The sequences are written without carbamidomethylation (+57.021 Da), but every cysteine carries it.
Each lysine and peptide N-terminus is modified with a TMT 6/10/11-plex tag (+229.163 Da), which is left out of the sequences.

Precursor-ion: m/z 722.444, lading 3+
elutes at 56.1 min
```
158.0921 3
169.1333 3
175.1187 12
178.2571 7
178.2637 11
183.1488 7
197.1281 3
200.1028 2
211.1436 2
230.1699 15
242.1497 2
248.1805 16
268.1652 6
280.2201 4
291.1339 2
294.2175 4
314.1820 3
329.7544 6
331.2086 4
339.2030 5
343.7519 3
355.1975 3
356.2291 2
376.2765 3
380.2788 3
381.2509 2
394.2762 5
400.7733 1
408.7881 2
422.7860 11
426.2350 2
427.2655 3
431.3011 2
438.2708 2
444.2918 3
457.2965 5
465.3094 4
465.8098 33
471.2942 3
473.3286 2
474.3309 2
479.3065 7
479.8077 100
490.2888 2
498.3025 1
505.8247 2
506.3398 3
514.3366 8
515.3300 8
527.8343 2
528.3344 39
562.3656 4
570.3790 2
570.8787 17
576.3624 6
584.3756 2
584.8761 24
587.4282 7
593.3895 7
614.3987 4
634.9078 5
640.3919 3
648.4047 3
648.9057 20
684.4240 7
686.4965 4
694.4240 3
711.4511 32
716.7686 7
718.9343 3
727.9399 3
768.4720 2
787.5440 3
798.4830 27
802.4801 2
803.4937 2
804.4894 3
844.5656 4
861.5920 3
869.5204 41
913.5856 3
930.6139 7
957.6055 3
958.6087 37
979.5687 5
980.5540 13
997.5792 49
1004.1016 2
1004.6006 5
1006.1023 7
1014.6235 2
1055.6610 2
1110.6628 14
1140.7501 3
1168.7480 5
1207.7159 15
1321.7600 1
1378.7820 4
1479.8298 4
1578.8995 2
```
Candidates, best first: {"KVTGNPLQASPVALGVR": 0.99}
Explained intensity: 76% | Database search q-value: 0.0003 | Neutral mass: 2164.310 Da
Marked peaks:
175.12 y(1)
331.21 y(3)
444.29 y(4)
515.33 y(5)
614.40 y(6)
711.45 y(7)
356.23 y(7)(2+)
798.48 y(8)
869.52 y(9)
997.58 y(10)
1110.66 y(11)
1207.72 y(12)
1321.76 y(13)
1378.78 y(14)
1479.83 y(15)
1578.90 y(16)
587.43 b(1)
294.22 b(1)(2+)
686.50 b(2)
343.75 b(2)(2+)
787.54 b(3)
394.28 b(3)(2+)
844.57 b(4)
422.79 b(4)(2+)
958.61 b(5)
479.81 b(5)(2+)
1055.66 b(6)
528.33 b(6)(2+)
1168.75 b(7)
584.88 b(7)(2+)
648.91 b(8)(2+)
684.42 b(9)(2+)
727.94 b(10)(2+)
158.09 y(1)-NH3
314.18 y(3)-NH3
427.27 y(4)-NH3
498.30 y(5)-NH3
694.42 y(7)-NH3
979.57 y(10)-H2O
980.55 y(10)-NH3
490.29 y(10)-H2O(2+)
471.29 b(5)-NH3(2+)
576.36 b(7)-NH3(2+)
640.39 b(8)-NH3(2+)
718.93 b(10)-H2O(2+)
930.61 a(5)
1140.75 a(7)
716.77 precursor-NH3(3+)
169.13 internal PV-CO
183.15 internal PL-CO
197.13 internal PV
200.10 internal QA
211.14 internal PL
242.15 internal LQ
268.17 internal PVA
339.20 internal PLQ
355.20 internal ASPV
381.25 internal PVAL
438.27 internal PVALG
230.17 whole tag

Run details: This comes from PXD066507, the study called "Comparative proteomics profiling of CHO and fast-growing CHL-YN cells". Sample organism: Cricetulus griseus. Recorded for this sample: tmt channels: CHO-K1-IgG cells, CHL-YN-IgG cells, lung tissue (triplicates); fraction: 23. The protease here was trypsin. How were the spectra acquired? On Orbitrap Fusion Lumos, using HCD.